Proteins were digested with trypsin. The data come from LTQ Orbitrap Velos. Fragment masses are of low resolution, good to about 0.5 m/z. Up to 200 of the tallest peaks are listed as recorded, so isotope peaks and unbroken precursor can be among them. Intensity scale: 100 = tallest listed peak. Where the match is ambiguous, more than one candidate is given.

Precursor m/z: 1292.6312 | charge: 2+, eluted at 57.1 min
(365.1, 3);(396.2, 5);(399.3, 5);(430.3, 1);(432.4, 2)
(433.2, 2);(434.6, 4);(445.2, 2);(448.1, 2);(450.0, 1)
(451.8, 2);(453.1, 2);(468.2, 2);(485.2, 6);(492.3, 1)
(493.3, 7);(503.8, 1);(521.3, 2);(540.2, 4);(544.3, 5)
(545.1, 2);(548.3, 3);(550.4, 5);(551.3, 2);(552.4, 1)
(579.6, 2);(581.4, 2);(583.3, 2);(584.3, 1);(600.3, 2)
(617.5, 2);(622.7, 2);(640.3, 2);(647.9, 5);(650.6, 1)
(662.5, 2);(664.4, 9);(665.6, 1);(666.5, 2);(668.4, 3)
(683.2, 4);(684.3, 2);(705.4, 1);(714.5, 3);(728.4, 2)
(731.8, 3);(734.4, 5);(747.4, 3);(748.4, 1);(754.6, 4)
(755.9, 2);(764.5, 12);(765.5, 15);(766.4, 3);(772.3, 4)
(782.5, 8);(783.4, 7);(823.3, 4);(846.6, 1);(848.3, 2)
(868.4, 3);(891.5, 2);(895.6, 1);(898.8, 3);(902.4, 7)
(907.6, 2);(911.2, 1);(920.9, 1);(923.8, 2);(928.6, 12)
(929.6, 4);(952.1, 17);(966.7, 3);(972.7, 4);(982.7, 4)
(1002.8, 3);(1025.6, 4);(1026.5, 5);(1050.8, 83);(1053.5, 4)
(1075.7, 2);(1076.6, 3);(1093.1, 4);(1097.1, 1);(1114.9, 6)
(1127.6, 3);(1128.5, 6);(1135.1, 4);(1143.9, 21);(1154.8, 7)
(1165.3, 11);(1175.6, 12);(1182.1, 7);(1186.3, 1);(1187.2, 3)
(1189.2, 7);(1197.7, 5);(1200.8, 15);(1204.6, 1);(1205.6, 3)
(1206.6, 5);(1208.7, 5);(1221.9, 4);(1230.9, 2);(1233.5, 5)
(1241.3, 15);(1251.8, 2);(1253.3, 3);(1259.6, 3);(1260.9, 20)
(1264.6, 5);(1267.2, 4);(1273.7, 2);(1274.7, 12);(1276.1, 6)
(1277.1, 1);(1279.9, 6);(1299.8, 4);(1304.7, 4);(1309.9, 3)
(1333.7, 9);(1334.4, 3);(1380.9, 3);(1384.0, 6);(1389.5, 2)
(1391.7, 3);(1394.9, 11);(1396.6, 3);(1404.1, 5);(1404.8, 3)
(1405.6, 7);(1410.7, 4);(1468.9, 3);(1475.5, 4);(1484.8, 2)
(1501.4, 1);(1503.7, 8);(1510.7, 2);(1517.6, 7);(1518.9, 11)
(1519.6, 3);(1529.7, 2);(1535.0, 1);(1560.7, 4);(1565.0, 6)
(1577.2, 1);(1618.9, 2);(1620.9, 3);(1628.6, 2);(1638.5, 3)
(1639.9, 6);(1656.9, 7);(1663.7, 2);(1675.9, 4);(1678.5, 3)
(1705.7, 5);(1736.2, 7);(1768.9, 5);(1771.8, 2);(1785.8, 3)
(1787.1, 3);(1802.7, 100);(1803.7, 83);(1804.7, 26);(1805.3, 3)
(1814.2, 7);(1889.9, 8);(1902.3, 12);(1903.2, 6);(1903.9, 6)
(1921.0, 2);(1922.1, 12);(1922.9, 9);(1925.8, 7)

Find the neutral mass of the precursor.
2583.248 Da, which is the difference m/z − 1.00728 multiplied by 2.

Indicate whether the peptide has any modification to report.
The answer is no.

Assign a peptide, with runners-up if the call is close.
NAIGEPTVPSTLAEEFTYNPFMR, 0.99

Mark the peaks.
550.4 y4, 664.4 y5, 928.6 y7, 1204.6 y9, 1333.7 y10, 1404.8 y11, 1618.9 y13, 1802.7 y15, 1050.8 y18²⁺, 1143.9 y20²⁺, 782.5 b8, 966.7 b10, 1380.9 b14, 1656.9 b16, 1921.0 b18, 764.5 b8-H2O, 765.5 b8-NH3, 1639.9 b16-NH3, 754.6 a8, 551.3 y4 13C, 665.6 y5 13C, 766.4 b8-NH3 13C, 929.6 y7 13C, 1803.7 y15 13C

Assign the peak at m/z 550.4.
m/z: 550.4 | Ion: y4 | Description: the last 4 residues (PFMR), charge 1+

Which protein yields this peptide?
Hydroxyacylglutathione hydrolase, mitochondrial (Hagh, O35952), residues 253 to 275.

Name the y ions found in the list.
y4, y5, y7, y9, y10, y11, y13, y15, y18 and y20.